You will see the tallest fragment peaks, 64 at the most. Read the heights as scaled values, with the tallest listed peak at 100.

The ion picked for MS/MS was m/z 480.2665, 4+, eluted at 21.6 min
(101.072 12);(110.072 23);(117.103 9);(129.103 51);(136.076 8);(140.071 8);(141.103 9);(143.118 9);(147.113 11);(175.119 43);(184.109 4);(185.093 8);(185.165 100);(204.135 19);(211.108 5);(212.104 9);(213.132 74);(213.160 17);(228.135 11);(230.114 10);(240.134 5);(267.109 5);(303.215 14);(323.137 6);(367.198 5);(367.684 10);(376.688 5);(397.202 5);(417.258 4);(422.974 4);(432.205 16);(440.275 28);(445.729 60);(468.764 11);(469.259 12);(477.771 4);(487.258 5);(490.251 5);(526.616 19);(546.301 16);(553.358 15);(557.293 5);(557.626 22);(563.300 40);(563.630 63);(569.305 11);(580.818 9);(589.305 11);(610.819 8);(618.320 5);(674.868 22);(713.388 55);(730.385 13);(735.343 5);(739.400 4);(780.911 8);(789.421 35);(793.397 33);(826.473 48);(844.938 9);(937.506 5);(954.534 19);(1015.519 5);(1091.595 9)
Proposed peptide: IVQTQKEHQIC[Carbamidomethyl]IHKR (prob. 0.99)
Modifications: carbamidomethylation on C11
Molecular formula: C82H140N28O23S
Matched intensity: 51%
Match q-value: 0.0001
Precursor neutral mass: 1917.037 Da
Fragment assignments:
185.17 a2
713.39 y5
826.47 y6
175.12 y1
789.42 y12++
440.28 y3
110.07 H immonium
674.87 y10++
526.62 y12+++
954.53 y7
213.16 b2
546.30 y8++
553.36 y4
303.22 y2
730.39 y11-NH3++
469.26 y7-NH3++
101.07 Q immonium
228.14 int(VQ)
569.31 y13+++
230.11 int(QT)
1091.60 y8
212.10 int(QT-H2O)
844.94 y13-NH3++
780.91 y12-NH3++
610.82 y9++
267.11 int(EH)
937.51 y7-NH3
477.77 y7++

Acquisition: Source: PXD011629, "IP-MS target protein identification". Recorded for this sample: material: SDS-PAGE gel band of immunoprecipitate; treatment: immunoprecipitation with monoclonal antibody; extract: antibody pull-down, in-gel digest. The proteins underwent trypsin digestion. Precursor fragmentation: HCD.